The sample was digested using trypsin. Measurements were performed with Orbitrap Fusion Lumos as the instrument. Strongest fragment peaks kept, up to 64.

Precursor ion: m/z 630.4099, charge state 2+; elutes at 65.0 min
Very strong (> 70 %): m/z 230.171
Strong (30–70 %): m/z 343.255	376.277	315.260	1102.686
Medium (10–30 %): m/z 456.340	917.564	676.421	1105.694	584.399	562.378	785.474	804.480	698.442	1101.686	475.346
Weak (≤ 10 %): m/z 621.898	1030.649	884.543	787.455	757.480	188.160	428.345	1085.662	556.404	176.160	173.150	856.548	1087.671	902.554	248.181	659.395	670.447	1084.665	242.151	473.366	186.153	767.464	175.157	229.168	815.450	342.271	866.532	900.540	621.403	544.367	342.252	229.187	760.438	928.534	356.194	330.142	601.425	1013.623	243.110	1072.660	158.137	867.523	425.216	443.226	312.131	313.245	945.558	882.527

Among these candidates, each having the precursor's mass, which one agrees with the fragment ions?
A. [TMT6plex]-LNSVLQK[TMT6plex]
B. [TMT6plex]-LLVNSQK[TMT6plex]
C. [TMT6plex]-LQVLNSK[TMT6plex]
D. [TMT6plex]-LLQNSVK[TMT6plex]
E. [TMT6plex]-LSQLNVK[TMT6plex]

Best fit: D

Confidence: 99%
Matched peaks: intact tag at 230.171; LQ internal at 242.151; QN internal at 243.110; QNS-H2O internal at 312.131; a1+ at 315.260; QNS internal at 330.142; b1+ at 343.255; LQN internal at 356.194; y1+ at 376.277; a2+ at 428.345; LQNS internal at 443.226; b2+ at 456.340; y2+ at 475.346; y3-H2O+ at 544.367; a3+ at 556.404; y3+ at 562.378; b3+ at 584.399; precursor-H2O++ at 621.403; precursor-NH3++ at 621.898; y4-NH3+ at 659.395; a4+ at 670.447; y4+ at 676.421; b4+ at 698.442; a5+ at 757.480; b5-H2O+ at 767.464; b5+ at 785.474; y5-NH3+ at 787.455; y5+ at 804.480; a6+ at 856.548; b6-H2O+ at 866.532; b6-NH3+ at 867.523; b6+ at 884.543; y6-NH3+ at 900.540; y6+ at 917.564